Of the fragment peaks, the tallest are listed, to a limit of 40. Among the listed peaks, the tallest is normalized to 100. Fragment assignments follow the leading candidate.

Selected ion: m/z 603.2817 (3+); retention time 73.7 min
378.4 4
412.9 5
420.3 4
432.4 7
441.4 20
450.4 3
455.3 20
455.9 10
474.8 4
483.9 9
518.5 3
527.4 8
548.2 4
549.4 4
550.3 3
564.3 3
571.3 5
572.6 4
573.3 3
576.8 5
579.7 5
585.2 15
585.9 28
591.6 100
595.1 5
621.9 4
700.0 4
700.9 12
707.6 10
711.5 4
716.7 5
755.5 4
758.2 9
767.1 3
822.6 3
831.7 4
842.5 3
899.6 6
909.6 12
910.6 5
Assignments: b9-18^2 = 441.4 | y7^2 = 455.3 | y7 = 909.6 | y13-18^2 = 707.6 | y14-18^2 = 758.2 | y8^2 = 483.9 | y9^2 = 527.4 | b9 = 899.6 | b5 = 571.3 | y7 13C = 910.6 | b11^2 = 549.4 | y5 = 711.5 | b7 = 755.5 | y4 = 548.2 | y3 = 420.3 | b8 = 842.5 | y14^2 = 767.1
Suggested sequence: C(pam)TTPPPSSGPTYQC(cam)LK
Certainty: 0.70

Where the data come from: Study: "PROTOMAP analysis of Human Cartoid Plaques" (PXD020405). The sample was taken from Homo sapiens. 100 µg protein extract separated on 10% SDS-PAGE; each lane cut into 22 bands, in-gel trypsin digestion; label-free LC-MS/MS on LTQ or LTQ Orbitrap Velos. Conditions of this sample: material: carotid atherosclerotic plaque tissue; clinical group: carotid atherosclerosis; method: SDS-PAGE in-gel tryptic digest, label-free LC-MS/MS; fraction: gel band 5. The digestion used trypsin. Fragmented by CID. MS2 resolution: low (0.5 m/z tolerance).